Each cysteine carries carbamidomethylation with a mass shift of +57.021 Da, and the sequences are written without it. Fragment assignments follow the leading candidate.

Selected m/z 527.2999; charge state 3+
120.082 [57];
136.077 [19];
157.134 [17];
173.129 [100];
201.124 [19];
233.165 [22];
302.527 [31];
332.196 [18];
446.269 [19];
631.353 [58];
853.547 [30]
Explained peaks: 446.27 y_4, 631.35 y_6 +GQ, 332.20 b_3 +FIA, 233.17 a_2, 173.13 internal LS-28, 201.12 internal LS, 120.08 Imm-F, 136.08 Imm-Y
Plausible peptides:
* FIAIEYVIGQLSAR (confidence 60%)
Precursor neutral mass: 1578.878 Da

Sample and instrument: The sample analysed here came from Microbacterium sp. Experimental condition: strain: HG3. enzyme=trypsin. Source instrument: Q Exactive HF.